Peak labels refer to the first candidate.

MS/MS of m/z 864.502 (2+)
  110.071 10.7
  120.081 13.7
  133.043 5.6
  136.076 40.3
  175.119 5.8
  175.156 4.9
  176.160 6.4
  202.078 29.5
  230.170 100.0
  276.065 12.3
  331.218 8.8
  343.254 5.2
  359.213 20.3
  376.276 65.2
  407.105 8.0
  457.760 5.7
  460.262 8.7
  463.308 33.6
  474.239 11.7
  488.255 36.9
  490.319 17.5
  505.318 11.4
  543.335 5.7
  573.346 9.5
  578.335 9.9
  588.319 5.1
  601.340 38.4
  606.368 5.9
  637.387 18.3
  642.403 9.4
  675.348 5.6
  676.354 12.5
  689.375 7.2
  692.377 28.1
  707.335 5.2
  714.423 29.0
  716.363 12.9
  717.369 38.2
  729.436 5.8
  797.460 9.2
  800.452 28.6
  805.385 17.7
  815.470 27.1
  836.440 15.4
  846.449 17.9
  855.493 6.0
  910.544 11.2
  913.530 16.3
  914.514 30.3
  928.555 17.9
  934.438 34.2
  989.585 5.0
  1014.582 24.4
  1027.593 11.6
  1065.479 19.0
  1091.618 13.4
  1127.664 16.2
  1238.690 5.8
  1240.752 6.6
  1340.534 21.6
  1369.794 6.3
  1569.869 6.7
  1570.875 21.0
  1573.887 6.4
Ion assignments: 120.081: imm. F, 136.076: imm. Y, 230.170: cleaved tag, 331.218: a1, 359.213: b1, 376.276: y1, 460.262: a2, 488.255: b2, 490.319: y2, 573.346: a3, 601.340: b3, 637.387: y3, 714.423: b4, 797.460: b5-H2O, 800.452: y4, 815.470: b5, 855.493: parent-H2O++, 910.544: b6-H2O, 913.530: y5, 928.555: b6, 1014.582: y6, 1091.618: b7, 1127.664: y7, 1238.690: b8, 1240.752: y8, 1369.794: y9
Peptide candidates:
1. [TMT6plex]-EEIITLYFNK[TMT6plex] - confident, 99%
Modifications: a TMT 6/10/11-plex tag on the N-terminus and a TMT 6/10/11-plex tag on K10
Elemental formula: C76[13C]8H132N14[15N]2O22
Monoisotopic mass: 1726.9911 Da
Cleavages seen: 9 of 9

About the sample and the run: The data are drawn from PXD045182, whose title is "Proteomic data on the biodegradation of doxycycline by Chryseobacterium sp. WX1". The sample derives from Chryseobacterium sp. P567. Proteins were cut into peptides with trypsin. Setup: Orbitrap Exploris 480, HCD.